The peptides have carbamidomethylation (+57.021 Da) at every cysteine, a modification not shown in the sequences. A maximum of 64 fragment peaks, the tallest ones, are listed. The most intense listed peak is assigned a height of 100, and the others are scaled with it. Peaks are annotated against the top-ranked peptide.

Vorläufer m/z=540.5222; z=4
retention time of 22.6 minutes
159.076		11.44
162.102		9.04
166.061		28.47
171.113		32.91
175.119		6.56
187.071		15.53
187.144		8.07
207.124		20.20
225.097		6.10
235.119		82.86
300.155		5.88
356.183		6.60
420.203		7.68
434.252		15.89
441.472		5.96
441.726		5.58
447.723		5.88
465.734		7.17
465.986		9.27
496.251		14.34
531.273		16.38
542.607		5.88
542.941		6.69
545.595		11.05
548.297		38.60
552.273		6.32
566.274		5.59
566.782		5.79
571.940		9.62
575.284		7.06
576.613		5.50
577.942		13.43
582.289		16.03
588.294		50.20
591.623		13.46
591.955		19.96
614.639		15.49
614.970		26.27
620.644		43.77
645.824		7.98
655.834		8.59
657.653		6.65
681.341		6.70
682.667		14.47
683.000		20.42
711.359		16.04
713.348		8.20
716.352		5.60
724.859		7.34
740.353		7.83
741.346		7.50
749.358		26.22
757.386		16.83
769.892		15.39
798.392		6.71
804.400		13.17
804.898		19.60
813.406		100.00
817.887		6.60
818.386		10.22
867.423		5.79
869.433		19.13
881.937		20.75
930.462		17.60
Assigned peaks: none
First choice: unknown

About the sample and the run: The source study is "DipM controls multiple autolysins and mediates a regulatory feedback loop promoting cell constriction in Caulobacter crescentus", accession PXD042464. Organism: Caulobacter vibrioides. Sample details: strain: NA1000 derivative; material: cells; extract: anti-FLAG co-immunoprecipitation after formaldehyde crosslinking. Protein digestion was performed with trypsin. Spectra were acquired by HCD fragmentation; the instrument was Q Exactive Plus.